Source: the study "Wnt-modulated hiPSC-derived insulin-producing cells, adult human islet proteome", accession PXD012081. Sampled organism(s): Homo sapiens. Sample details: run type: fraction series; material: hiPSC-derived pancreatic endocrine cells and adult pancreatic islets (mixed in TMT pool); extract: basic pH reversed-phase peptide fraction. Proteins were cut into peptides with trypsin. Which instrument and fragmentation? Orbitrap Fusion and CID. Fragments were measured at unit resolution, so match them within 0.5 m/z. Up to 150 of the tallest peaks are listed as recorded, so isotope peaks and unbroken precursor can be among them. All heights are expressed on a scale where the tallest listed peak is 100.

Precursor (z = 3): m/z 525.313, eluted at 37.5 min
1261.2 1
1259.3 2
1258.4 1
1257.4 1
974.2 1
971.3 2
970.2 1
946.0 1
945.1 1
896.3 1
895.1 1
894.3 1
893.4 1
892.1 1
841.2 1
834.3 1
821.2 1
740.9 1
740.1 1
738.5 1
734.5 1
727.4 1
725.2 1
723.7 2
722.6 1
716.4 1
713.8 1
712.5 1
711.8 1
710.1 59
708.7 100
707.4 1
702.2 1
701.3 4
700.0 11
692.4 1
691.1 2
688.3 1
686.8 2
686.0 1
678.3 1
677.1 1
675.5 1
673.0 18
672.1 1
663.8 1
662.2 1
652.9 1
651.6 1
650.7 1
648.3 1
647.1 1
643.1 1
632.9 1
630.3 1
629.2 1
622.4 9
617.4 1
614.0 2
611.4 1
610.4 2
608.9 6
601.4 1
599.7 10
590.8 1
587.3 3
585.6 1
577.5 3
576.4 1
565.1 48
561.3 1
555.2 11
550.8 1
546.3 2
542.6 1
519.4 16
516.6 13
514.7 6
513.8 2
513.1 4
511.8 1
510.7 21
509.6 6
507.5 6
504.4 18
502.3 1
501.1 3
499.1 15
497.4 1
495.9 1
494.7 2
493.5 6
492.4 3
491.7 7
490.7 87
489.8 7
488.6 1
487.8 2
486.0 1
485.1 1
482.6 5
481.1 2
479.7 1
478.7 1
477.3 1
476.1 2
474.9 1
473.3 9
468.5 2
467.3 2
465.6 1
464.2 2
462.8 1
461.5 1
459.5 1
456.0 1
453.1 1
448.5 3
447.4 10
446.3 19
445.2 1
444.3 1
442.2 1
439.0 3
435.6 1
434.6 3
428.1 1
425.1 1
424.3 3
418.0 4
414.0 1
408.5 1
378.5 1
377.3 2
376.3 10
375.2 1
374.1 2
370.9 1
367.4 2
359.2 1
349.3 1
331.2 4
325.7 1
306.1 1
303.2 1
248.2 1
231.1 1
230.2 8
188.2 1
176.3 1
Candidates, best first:
#1 (+229.16)-TDMYTK(+229.16)K(+229.16) [0.99]
Matched intensity: 19%
Backbone bonds with an ion: 4 of 6
Neutral mass: 1572.917 Da
Ion assignments:
565.1,y(5)²⁺
446.3,b(2)
519.4,precursor-H2O³⁺
499.1,y(4)²⁺
599.7,b(6)²⁺
376.3,y(1)
622.4,y(6)²⁺
331.2,b(1)
577.5,b(3)
377.3,y(1) M+1